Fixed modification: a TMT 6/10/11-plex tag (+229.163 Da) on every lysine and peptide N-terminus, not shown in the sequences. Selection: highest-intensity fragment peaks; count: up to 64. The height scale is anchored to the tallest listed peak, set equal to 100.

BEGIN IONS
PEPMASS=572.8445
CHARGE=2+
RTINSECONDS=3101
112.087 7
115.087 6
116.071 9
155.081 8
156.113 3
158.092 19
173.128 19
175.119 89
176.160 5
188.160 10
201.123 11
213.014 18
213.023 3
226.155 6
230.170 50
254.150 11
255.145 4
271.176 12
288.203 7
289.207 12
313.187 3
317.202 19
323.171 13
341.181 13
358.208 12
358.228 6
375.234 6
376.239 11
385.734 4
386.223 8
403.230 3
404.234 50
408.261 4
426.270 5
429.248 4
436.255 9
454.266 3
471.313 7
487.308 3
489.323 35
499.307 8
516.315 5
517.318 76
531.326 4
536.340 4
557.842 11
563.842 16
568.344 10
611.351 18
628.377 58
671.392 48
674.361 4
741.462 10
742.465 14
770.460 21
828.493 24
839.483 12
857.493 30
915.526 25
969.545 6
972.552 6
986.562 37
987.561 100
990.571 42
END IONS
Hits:
#1 SSIPGVSIR | 0.99
Chemical formula: C47[13C]4H90N13[15N]O15
Precursor mass error: -6.1 ppm
Explained intensity: 66%
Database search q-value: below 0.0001
Measured neutral mass: 1143.674 Da
Order not fixed by the main ion series: none
Assigned peaks:
  112.087 imm. R-NH3
  155.081 int PG
  158.092 y1-NH3
  173.128 int SI-CO
  175.119 y1
  201.123 int SI
  230.170 intact tag
  254.150 int PGV
  271.176 y2-NH3
  288.203 y2
  289.207 a1
  317.202 b1
  341.181 int PGVS
  358.208 y3-NH3
  375.234 y3
  376.239 a2
  386.223 b2-H2O
  404.234 b2
  454.266 int PGVSI
  489.323 a3
  499.307 b3-H2O
  517.318 b3
  531.326 y5
  563.842 precursor-H2O^2
  611.351 y6-NH3
  628.377 y6
  671.392 b5
  741.462 y7
  742.465 a6
  770.460 b6
  828.493 y8
  839.483 b7-H2O
  857.493 b7

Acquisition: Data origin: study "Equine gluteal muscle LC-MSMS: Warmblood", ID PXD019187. Material from Equus caballus was analysed. Recorded for this sample: strain: Warmblood; material: gluteus medius muscle; mixed groups: myofibrillar myopathy and control horses in one TMT10 set; extract: RIPA buffer protein extract, tryptic peptides. Digestion enzyme: trypsin. Instrument used: Q Exactive HF.